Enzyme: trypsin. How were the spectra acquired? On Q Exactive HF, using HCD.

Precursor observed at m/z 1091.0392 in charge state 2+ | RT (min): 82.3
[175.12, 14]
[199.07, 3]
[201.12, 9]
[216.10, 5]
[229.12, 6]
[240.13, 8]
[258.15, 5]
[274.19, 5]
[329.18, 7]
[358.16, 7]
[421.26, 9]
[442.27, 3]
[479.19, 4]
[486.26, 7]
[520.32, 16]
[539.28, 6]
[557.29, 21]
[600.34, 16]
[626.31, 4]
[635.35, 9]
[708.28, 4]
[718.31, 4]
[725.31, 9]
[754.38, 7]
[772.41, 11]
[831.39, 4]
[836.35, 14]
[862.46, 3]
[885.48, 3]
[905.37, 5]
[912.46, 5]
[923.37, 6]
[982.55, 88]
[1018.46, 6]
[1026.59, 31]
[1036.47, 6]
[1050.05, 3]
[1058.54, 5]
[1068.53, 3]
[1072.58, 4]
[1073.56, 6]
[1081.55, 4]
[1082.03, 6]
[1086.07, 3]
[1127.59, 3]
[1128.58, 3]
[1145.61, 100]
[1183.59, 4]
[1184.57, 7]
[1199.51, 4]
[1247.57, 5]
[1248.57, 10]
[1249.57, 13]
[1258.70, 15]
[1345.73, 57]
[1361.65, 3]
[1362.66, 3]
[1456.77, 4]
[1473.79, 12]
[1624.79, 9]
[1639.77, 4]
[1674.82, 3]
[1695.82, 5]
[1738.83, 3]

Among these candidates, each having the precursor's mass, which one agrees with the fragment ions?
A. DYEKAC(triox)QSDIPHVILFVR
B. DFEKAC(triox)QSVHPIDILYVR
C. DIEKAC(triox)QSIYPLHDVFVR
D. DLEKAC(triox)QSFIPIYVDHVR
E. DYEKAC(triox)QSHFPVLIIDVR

Choose C, DIEKAC(triox)QSIYPLHDVFVR. The b and y ions that match come to 4 for A, 2 for B, 25 for C, 15 for D and 2 for E.

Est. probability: 0.90
Peak assignments: {"y1+": 175.12, "a2+": 201.12, "int(QS)": 216.10, "b2+": 229.12, "int(EK-H2O)": 240.13, "int(EK)": 258.15, "y2+": 274.19, "int(EKA)": 329.18, "b3+": 358.16, "y3+": 421.26, "int(IEKA)": 442.27, "int(KAC(triox)Q)": 479.19, "b4+": 486.26, "y4+": 520.32, "b5-H2O+": 539.28, "b5+": 557.29, "y5+": 635.35, "b6+": 708.28, "y6+": 772.41, "b14++": 831.39, "b7+": 836.35, "y7+": 885.48, "b8-H2O+": 905.37, "y15++": 912.46, "b8+": 923.37, "y8+": 982.55, "b9-H2O+": 1018.46, "b9+": 1036.47, "prec-H2O++": 1082.03, "y9-H2O+": 1127.59, "y9-NH3+": 1128.58, "y9+": 1145.61, "b10+": 1199.51, "y10+": 1258.70, "y11+": 1345.73, "y12-NH3+": 1456.77, "y12+": 1473.79, "y13+": 1624.79, "y14+": 1695.82}